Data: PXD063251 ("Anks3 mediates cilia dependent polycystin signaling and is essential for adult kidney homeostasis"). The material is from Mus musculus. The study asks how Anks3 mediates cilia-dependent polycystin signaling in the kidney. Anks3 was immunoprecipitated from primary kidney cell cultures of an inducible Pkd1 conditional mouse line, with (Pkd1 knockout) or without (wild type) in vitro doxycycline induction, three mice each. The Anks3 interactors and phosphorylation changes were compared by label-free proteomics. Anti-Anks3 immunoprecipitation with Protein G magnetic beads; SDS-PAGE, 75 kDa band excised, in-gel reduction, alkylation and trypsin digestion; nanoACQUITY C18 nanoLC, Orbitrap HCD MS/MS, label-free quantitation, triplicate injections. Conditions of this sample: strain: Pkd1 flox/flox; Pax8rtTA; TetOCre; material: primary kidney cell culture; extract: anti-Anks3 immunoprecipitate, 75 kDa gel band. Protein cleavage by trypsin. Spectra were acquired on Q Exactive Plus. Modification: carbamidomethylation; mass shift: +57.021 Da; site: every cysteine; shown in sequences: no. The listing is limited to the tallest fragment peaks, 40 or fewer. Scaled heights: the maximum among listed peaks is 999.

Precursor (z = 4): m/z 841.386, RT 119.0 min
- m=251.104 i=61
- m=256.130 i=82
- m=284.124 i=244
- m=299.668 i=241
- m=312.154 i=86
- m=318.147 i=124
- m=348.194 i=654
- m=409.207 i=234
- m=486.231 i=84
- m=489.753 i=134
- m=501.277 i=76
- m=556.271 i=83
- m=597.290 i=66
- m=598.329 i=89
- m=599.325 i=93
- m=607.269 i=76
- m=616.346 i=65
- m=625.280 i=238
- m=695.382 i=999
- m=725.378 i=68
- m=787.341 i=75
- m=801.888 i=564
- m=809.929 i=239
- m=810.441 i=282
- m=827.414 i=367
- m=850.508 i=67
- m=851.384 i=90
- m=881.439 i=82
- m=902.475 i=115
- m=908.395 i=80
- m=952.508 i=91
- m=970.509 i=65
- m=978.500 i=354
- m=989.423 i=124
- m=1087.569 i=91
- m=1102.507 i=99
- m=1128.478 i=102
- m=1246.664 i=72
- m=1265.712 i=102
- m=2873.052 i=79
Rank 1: DPDSNPYSLLDTSEPEPPVDSEPGEPPPASAR
Conf.: strong
Mods: none; Chemical formula: C144H216N36O57; Calculated monoisotopic mass: 3361.5110 Da; Share of listed intensity explained: 63%; Cleavages seen: 8 of 31; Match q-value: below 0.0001; Protein match: RNA-binding protein FXR2 (Fxr2, Q9WVR4); Protein positions: 514-545; Measured neutral mass: 3361.515 Da; Order not shown by the fragments: D1-L9, D11-E16, P17-E22, G24-E25, P28-R32
Labelled peaks:
y5 501.28
y6 598.33
y6++ 299.67
y7 695.38
y7++ 348.19
y9 881.44
y10 978.50
y10++ 489.75
y16++ 801.89
b9 989.42
b10 1102.51
internal YS 251.10
internal PAS 256.13
internal EPG 284.12
internal PVD 312.15
internal PPVD 409.21
internal PPVDSE 625.28